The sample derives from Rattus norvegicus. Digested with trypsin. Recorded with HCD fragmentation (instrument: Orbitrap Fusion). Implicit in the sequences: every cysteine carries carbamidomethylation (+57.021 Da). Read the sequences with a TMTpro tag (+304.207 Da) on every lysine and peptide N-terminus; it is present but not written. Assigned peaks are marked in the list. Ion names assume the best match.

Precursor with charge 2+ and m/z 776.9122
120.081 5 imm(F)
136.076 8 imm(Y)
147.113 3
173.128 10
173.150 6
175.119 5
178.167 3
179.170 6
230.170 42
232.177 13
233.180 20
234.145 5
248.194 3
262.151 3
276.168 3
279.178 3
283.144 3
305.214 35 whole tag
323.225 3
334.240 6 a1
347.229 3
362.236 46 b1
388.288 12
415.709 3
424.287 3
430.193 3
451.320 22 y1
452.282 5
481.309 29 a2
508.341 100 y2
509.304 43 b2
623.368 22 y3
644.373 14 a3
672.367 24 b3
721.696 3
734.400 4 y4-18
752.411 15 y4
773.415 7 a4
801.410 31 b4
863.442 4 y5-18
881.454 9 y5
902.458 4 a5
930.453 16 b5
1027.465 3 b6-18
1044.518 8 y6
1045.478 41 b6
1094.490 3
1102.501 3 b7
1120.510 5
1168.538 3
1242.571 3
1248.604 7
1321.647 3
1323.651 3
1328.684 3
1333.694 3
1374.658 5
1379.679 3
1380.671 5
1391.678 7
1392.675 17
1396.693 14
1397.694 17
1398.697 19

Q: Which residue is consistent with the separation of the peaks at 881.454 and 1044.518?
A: The gap comes to 163.064. The residue that fits is tyrosine (Y), residue mass 163.063.

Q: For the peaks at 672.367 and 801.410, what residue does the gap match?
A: The two peaks differ by 129.043; this matches glutamate (E), residue mass 129.043.

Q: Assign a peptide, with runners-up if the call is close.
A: GFYEEDGK
Chance of being right: 0.99

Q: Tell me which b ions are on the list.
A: b1, b2, b3, b4, b5, b6 and b7.

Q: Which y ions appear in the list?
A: y1, y2, y3, y4, y5 and y6.

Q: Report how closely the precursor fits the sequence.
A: Compared with the calculated m/z (776.9106), the error amounts to +2.1 ppm.

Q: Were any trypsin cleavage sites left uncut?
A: No, none.